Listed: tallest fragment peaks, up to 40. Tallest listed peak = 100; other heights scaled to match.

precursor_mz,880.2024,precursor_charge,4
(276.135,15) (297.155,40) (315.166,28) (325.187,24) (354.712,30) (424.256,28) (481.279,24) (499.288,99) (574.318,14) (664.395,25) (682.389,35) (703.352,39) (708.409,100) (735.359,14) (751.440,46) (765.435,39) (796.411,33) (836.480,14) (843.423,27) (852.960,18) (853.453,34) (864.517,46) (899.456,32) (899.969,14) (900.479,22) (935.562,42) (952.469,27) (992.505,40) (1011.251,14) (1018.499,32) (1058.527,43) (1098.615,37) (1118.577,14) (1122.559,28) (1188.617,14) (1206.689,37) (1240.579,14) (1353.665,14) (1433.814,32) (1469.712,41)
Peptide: IGGSILASLSTFQQMWISKPEYDEAGPSIVHR (85%)
Mods: none; Molecular formula: C158H245N41O48S; Theoretical neutral mass: 3516.7711 Da; Mass error: +2.7 ppm; Matched intensity: 31%; Cleavages seen: 8 of 31; Organism: Homo sapiens; Measured neutral mass: 3516.780 Da
Fragment matches:
(276.135,15)[n/a] (297.155,40)[b4-H2O] (315.166,28)[b4] (325.187,24)[n/a] (354.712,30)[y6++] (424.256,28)[n/a] (481.279,24)[n/a] (499.288,99)[n/a] (574.318,14)[n/a] (664.395,25)[n/a] (682.389,35)[n/a] (703.352,39)[n/a] (708.409,100)[y6] (735.359,14)[y13++] (751.440,46)[n/a] (765.435,39)[y7] (796.411,33)[n/a] (836.480,14)[y8] (843.423,27)[n/a] (852.960,18)[n/a] (853.453,34)[n/a] (864.517,46)[n/a] (899.456,32)[y16++] (899.969,14)[n/a] (900.479,22)[n/a] (935.562,42)[n/a] (952.469,27)[n/a] (992.505,40)[y17++] (1011.251,14)[n/a] (1018.499,32)[n/a] (1058.527,43)[n/a] (1098.615,37)[n/a] (1118.577,14)[n/a] (1122.559,28)[n/a] (1188.617,14)[n/a] (1206.689,37)[n/a] (1240.579,14)[n/a] (1353.665,14)[y23++] (1433.814,32)[n/a] (1469.712,41)[y13]

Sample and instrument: The sample was prepared from Homo sapiens. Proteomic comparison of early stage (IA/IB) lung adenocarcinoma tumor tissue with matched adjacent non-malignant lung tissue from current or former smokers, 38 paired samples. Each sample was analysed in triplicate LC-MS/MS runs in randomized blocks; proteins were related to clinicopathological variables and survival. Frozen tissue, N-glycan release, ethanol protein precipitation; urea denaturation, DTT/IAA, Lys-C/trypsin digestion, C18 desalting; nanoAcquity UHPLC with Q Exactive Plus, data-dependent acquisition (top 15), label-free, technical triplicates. Sample details: material: lung tissue; clinical group: adjacent non-malignant lung tissue; method: nanoLC-MS/MS, Q Exactive Plus, data-dependent, label-free. The experiment used HCD for fragmentation.